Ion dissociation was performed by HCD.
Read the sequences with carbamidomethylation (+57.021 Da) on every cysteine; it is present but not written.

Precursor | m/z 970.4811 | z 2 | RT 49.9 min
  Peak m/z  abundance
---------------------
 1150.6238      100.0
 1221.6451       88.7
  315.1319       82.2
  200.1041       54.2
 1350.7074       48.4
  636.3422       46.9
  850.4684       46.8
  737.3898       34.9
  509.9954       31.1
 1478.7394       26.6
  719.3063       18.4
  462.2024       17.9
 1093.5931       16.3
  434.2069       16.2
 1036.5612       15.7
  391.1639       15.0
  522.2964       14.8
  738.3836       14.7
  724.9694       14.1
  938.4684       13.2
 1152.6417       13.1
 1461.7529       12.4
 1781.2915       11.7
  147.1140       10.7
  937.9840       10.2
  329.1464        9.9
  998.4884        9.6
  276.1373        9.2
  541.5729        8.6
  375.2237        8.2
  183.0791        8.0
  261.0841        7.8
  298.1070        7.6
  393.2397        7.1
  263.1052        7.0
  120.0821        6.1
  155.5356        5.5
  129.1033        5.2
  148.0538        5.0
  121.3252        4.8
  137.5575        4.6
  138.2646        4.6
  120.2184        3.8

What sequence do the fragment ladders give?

Precursor: m/z 970.4811; charge: 2+; neutral mass: 1938.948 Da.

Start at 19.018 (water plus a proton) and follow the y series from the C-terminus:
y1 147.1140: +128.0962 = K
y3 375.2237: +228.1097 = a gap (could be D + L/I, or E + V, or M + P, in either order)
y4 522.2964: +147.0727 = F
y5 636.3422: +114.0458 = N
y6 737.3898: +101.0476 = T
y7 850.4684: +113.0786 = L/I
y(n) 1036.5612: +186.0928 = a gap (could be W, or S + V, in either order)
y(n) 1093.5931: +57.0319 = G
y(n) 1150.6238: +57.0307 = G
y(n) 1221.6451: +71.0213 = A
y(n) 1350.7074: +129.0623 = E
Gap between the last y ion and the whole peptide (MH+): 589.25 = an unread stretch

The b series is read from the N-terminus and starts from a proton (1.007):
b2 200.1041: +199.0968 = a gap (could be A + Q, in either order)
b3 315.1319: +115.0278 = D
b4 462.2024: +147.0705 = F
b6 719.3063: +257.1039 = a gap (could be A + W, or E + Q, in either order)

Joining the ladders at b 462.2024 and y 1350.7074: 128.05 = Q

Together the steps give [gap 199.0968]DFQEAGG[gap 186.0928]LTNF[gap 228.1097]K, with each open stretch written as its mass. Each L may be isoleucine.

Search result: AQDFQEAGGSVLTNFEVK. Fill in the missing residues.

AQ weighs 199.096, for the gap of 199.0968.
SV weighs 186.100, for the gap of 186.0928.
EV weighs 228.111, for the gap of 228.1097.
The whole peptide comes to 1938.932 Da, against 1938.948 measured.

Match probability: 0.99
Peaks accounted for: 147.1140 [y1]; 375.2237 [y3]; 522.2964 [y4]; 636.3422 [y5]; 737.3898 [y6]; 850.4684 [y7]; 1036.5612 [y9]; 1093.5931 [y10]; 1150.6238 [y11]; 1221.6451 [y12]; 1350.7074 [y13]; 1478.7394 [y14]; 200.1041 [b2]; 315.1319 [b3]; 462.2024 [b4]; 719.3063 [b6]; 129.1033 [y1-18]; 1461.7529 [y14-17]; 183.0791 [b2-17]; 298.1070 [b3-17]; 434.2069 [a4]; 263.1052 [internal DF]; 276.1373 [internal FQ]; 329.1464 [internal QEA]; 391.1639 [internal QDF]; 120.0821 [immonium F]